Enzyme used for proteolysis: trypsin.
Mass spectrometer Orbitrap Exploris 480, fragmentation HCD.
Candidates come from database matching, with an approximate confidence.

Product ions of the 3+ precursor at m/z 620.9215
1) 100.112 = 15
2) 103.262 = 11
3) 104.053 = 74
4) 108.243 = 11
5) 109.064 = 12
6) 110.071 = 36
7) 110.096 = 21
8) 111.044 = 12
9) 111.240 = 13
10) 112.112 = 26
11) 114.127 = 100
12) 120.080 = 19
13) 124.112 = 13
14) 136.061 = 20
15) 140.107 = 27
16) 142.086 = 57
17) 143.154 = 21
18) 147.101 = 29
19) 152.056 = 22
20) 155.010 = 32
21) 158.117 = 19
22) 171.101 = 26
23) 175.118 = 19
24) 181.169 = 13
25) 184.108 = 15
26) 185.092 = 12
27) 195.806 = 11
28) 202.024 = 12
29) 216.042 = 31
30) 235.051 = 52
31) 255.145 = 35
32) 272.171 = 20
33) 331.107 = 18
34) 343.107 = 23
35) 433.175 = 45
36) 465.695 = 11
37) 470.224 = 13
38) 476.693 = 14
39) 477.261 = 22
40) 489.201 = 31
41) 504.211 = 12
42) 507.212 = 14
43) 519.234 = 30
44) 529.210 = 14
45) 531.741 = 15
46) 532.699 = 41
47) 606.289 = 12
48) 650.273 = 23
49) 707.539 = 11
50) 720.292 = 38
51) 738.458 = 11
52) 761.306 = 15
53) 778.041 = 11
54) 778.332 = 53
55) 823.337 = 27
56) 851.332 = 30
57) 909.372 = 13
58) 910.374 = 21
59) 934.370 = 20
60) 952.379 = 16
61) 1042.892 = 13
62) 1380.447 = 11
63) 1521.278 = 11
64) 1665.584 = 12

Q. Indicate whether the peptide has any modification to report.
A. Yes, report a TMTpro tag on the N-terminus, phosphorylation on Y3 and carbamidomethylation on C10.

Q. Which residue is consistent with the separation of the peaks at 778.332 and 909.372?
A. They sit 131.040 apart, and that matches methionine (M) (residue mass 131.040).

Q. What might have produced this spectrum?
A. [TMTpro]-GDY[Phospho]MTMQMSC[Carbamidomethyl]PR
Match confidence: confident

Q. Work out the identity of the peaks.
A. 104.053 (immonium M); 175.118 (y1); 216.042 (immonium Y(ph)); 255.145 (y2-NH3); 272.171 (y2); 477.261 (b2); 519.234 (y4); 650.273 (y5); 720.292 (b3); 761.306 (y6-NH3); 778.332 (y6); 823.337 (a4); 851.332 (b4); 909.372 (y7); 934.370 (b5-H2O); 952.379 (b5)

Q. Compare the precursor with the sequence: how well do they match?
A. Calc. m/z 620.9206, error +1.4 ppm.

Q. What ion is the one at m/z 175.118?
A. That peak, m/z 175.118, is y1: the last residue (R), charge 1+.

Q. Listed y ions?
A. y1, y2, y4, y5, y6 and y7.

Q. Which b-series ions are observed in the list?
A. b2, b3, b4 and b5.